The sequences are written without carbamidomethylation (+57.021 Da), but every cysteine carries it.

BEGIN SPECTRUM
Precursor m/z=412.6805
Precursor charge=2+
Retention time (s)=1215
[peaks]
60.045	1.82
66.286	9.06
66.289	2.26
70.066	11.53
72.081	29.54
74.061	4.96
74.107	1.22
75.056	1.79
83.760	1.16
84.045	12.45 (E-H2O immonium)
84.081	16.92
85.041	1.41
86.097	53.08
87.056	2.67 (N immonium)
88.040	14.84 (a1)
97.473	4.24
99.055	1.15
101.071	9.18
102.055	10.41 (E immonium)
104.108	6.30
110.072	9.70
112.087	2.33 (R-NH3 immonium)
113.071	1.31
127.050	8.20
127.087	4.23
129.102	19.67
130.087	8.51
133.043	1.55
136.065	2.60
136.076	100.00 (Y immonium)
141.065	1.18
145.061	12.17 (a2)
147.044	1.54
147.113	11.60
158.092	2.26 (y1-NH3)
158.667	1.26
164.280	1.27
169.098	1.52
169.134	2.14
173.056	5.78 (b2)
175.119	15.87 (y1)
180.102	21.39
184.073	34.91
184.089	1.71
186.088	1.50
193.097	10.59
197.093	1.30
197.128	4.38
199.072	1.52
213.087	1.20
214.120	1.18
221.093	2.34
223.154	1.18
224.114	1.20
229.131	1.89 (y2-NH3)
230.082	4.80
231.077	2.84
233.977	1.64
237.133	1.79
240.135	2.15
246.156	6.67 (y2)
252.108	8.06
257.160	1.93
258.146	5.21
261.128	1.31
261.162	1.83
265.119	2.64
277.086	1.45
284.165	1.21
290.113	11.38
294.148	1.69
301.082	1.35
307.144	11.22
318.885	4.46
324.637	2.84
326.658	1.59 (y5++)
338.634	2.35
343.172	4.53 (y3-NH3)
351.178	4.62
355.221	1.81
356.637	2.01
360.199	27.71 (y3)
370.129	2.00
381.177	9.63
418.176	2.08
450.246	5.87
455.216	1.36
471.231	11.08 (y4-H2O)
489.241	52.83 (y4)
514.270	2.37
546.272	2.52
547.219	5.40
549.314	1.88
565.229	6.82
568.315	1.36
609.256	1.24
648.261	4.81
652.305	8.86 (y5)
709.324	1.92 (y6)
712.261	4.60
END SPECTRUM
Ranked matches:
1. DGYENAR (confidence 0.99)
Mods: none
Formula: C33H49N11O14
Intensity explained: 40%
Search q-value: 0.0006
Taxon: Mus musculus
Measured neutral mass: 823.346 Da
Order taken from the database: none

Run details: The sample derives from Mus musculus. The digesting enzyme was trypsin. MS2 spectra: HCD, acquired on Q Exactive Plus.